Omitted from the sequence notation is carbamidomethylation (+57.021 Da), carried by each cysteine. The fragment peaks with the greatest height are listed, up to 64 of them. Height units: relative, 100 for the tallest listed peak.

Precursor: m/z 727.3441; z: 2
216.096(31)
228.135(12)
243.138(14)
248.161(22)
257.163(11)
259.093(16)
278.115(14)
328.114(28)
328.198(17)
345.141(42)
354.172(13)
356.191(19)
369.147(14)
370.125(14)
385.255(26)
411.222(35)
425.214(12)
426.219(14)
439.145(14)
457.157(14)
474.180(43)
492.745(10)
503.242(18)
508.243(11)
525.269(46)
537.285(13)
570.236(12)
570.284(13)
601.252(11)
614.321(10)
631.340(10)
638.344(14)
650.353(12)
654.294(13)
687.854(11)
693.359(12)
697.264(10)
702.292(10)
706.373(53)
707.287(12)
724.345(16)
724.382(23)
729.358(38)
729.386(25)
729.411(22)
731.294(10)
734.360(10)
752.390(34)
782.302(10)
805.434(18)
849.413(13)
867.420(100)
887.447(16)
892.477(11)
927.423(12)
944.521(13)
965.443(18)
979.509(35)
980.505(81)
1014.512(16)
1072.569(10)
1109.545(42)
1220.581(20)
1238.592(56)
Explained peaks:
248.161  y2
411.222  y3
525.269  y4
638.344  y5
752.390  y6
867.420  y7
980.505  y8
1109.545  y9
1238.592  y10
216.096  b2
345.141  b3
474.180  b4
702.292  b6
508.243  y4-NH3
849.413  y7-H2O
425.214  y7-H2O(2+)
1220.581  y10-H2O
328.114  b3-NH3
457.157  b4-NH3
570.236  b5-NH3
228.135  int. NI
259.093  int. EE
278.115  int. NY
Top hit: SQEELDNINYTK (prob. 99%)
Theoretical neutral mass: 1452.6733 Da | Backbone bonds with an ion: 9 of 11 | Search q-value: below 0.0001 | Measured neutral mass: 1452.674 Da | Order not shown by the fragments: S1-Q2, T11-K12

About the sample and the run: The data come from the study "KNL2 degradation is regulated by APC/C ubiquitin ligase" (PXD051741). Sample from Arabidopsis thaliana. Recorded for this sample: extract: IgG bead affinity purification, in-gel tryptic digest. The peptides come from proteins digested with trypsin. Tandem mass spectra were obtained on maXis.